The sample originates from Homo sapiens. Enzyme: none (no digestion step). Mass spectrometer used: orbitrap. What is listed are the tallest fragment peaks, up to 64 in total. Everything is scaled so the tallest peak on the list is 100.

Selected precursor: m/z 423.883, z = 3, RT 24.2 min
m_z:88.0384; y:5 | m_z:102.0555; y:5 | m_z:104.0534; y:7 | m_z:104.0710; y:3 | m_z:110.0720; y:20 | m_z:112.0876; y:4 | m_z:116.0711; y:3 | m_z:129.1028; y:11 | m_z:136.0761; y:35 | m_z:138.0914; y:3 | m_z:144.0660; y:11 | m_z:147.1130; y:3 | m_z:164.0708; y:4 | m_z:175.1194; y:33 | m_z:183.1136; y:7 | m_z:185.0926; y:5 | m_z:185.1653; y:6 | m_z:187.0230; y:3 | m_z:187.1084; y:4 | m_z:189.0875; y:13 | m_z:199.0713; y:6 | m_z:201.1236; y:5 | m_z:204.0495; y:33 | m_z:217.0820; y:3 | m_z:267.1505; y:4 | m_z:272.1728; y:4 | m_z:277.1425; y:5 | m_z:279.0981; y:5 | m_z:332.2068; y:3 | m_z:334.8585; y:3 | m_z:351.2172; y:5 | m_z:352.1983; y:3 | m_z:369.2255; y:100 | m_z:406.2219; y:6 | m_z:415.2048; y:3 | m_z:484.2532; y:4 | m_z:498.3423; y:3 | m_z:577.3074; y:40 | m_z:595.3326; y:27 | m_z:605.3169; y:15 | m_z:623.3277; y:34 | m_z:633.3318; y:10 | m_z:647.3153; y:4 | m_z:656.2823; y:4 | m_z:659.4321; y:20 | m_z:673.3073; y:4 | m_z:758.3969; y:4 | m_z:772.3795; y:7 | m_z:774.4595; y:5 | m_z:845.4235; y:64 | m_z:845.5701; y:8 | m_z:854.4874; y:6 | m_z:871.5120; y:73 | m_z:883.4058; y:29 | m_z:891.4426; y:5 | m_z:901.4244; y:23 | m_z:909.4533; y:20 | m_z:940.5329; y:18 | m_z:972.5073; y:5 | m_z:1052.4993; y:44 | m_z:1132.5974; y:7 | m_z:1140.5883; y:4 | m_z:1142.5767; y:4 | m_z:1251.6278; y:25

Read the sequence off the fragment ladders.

The neutral mass of the precursor (m/z 423.883, 3+) is 1268.627 Da.

y-ion ladder, read starting at the C-terminus, from H2O plus a proton (19.018):
y1 175.1194: +156.1016 = R
y2 272.1728: +97.0534 = P
y3 369.2255: +97.0527 = P
y4 484.2532: +115.0277 = D
y5 647.3153: +163.0621 = Y
y 1140.5883: +493.2730 = an open gap
The gap from the last y ion to the whole peptide (MH+) is 129.05, which corresponds to E

b series, read from the N-terminus, starting from a proton (1.007):
b 623.3277: +622.3204 = an open gap
b 901.4244: +278.0967 = a gap consistent with D + Y, or F + M
Gap between the last b ion and the whole peptide (MH+, less water): 350.20 = an open gap

From these steps alone: E<493.2730>YDPPR.

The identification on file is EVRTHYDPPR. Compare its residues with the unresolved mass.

VRTH accounts for the 493.2730 gap (calc. 493.276).
Whole peptide: calculated 1268.626 Da, measured 1268.627.

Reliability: 0.99
Labelled peaks:
88.0384 Imm-D
102.0555 a1
110.0720 Imm-H
112.0876 Imm-R-NH3
136.0761 Imm-Y
175.1194 y1
201.1236 a2
272.1728 y2
351.2172 y3-H2O
352.1983 y3-NH3
369.2255 y3
484.2532 y4
595.3326 a5
605.3169 b5-H2O
623.3277 b5
647.3153 y5
883.4058 b7-H2O
901.4244 b7
1140.5883 y9